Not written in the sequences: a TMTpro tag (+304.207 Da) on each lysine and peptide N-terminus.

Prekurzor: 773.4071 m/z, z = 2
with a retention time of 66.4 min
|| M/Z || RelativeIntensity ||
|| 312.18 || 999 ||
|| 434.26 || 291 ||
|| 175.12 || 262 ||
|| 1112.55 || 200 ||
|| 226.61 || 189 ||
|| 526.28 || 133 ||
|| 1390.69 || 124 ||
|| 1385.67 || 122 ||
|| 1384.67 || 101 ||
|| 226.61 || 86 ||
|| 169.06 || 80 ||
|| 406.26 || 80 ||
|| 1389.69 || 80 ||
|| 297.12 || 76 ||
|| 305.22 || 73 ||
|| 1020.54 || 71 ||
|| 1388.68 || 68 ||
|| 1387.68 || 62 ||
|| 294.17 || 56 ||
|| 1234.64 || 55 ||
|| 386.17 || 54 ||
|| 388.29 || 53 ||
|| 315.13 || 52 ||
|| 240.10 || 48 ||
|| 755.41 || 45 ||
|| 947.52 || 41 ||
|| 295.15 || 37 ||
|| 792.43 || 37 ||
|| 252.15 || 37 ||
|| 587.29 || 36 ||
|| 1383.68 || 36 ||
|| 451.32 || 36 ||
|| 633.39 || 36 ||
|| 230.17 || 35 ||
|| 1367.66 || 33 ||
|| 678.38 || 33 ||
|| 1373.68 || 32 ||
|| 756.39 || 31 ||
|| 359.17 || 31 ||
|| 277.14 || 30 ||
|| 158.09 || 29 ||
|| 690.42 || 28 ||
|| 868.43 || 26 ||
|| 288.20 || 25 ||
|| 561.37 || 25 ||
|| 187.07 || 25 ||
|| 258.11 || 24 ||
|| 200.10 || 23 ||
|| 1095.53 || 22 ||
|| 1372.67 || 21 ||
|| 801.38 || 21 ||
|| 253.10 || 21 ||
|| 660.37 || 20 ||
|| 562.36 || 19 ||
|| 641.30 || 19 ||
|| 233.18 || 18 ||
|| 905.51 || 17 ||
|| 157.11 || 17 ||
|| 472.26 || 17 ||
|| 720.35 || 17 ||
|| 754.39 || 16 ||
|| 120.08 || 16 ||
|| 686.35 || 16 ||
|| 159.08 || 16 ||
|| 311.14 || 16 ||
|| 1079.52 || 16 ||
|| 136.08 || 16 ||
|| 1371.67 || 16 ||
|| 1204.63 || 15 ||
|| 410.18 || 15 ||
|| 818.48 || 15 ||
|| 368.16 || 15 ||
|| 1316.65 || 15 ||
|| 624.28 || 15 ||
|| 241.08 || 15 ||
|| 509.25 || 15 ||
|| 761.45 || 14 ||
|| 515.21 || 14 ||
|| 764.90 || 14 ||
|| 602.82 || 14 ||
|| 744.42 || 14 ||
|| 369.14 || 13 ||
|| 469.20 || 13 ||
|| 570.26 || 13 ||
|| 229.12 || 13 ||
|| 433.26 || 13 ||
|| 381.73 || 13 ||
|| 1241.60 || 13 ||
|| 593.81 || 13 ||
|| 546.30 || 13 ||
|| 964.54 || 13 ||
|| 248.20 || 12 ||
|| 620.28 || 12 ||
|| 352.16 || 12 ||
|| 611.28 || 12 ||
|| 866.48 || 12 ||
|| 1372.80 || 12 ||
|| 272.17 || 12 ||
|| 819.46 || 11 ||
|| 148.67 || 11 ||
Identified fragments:
175.12: y1 +R
312.18: y2 +H
526.28: y4 +VD
641.30: y5 +D
754.39: y6 +I
868.43: y7 +N
1112.55: y9 +PF
434.26: b1 +E
678.38: b3 +PF
792.43: b4 +N
905.51: b5 +I
1020.54: b6 +D
1234.64: b8 +VD
686.35: b9^2+ +H
157.11: y1-H2O
158.09: y1-NH3
294.17: y2-H2O
295.15: y2-NH3
410.18: y3-NH3
509.25: y4-NH3
624.28: y5-NH3
1095.53: y9-NH3
660.37: b3-H2O
406.26: a1
764.90: parent-NH3^2+
229.12: ID internal
253.10: DH internal
352.16: VDH internal
359.17: PFN internal
472.26: PFNI internal
587.29: PFNID internal
120.08: imm(F)
305.22: whole tag
Likeliest peptide: EPFNIDVDHR (99%)
Chemical formula: C62[13C]7H105N17[15N]2O21
Mass error: +5.7 ppm
Explained intensity: 55%
Bond coverage: 7 of 9
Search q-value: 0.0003
Precursor neutral mass: 1544.800 Da
Residues whose order the peaks leave open: P2-F3, V7-D8

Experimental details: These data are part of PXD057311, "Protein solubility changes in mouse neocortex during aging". Sample organism: Mus musculus. The study examines how protein solubility changes in mouse neocortex during aging, profiling the insoluble proteome (insolubilome) as a readout of proteostasis. Neocortex tissue fractions from mice of different ages were labelled with 18-plex TMT, pooled and fractionated, so every run contains all conditions. Sample conditions: run type: fraction series; material: neocortex; fraction: basic pH fraction 54. The digesting enzyme was trypsin. Spectra were recorded on Orbitrap Exploris 480 using HCD fragmentation.